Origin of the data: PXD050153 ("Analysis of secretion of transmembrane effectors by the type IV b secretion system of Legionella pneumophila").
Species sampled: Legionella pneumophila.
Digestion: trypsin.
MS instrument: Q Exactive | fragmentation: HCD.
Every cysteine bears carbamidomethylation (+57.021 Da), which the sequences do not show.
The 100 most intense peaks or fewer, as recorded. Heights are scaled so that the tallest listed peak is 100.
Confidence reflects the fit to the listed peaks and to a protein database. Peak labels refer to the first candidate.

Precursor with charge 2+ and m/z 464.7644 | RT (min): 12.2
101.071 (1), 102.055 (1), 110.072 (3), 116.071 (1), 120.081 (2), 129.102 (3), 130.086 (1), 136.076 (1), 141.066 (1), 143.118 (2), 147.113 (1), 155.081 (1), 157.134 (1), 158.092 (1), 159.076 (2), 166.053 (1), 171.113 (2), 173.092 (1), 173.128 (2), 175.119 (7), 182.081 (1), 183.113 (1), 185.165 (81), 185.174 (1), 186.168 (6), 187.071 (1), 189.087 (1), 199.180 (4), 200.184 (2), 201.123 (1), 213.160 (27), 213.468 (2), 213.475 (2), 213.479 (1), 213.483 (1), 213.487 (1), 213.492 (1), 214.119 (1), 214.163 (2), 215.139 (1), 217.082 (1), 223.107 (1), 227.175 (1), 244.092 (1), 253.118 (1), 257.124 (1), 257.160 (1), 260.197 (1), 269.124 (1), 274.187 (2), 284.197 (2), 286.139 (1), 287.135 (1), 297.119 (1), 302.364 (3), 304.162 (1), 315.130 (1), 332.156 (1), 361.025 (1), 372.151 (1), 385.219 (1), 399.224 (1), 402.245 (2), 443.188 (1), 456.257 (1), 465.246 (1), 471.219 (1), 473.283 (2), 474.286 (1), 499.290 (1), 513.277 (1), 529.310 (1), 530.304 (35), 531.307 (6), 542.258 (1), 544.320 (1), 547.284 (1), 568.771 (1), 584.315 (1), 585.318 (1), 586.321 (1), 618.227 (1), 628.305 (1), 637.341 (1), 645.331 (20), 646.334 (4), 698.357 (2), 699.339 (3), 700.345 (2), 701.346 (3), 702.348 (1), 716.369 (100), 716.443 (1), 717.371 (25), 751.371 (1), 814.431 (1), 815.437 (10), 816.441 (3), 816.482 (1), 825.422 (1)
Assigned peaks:
- 101.071: imm Q
- 143.118: internal VA-CO
- 158.092: y1-NH3
- 159.076: internal AD-CO
- 171.113: internal VA
- 175.119: y1
- 185.165: a2
- 186.168: a2 13C
- 187.071: internal AD
- 213.160: b2
- 244.092: internal ADG
- 257.124: internal GAQ
- 257.160: y2-NH3
- 274.187: y2
- 284.197: b3
- 286.139: internal VAD
- 315.130: internal ADGA
- 372.151: internal DGAQ
- 385.219: y3-NH3
- 399.224: b4
- 402.245: y3
- 473.283: y4
- 474.286: y4 13C
- 513.277: y5-NH3
- 530.304: y5
- 531.307: y5 13C
- 628.305: y6-NH3
- 645.331: y6
- 646.334: y6 13C
- 698.357: y7-H2O
- 699.339: y7-NH3
- 700.345: y7-NH3 13C
- 716.369: y7
- 717.371: y7 13C
- 815.437: y8
- 816.441: y8 13C
ID: LVADGAQVR
Chance of being right: 99%
PTMs: none | Chemical formula: C39H69N13O13 | Calculated mass: 927.5138 Da | Precursor mass error: +0.5 ppm | Bonds covered: 8 of 8 | Precursor neutral mass: 927.514 Da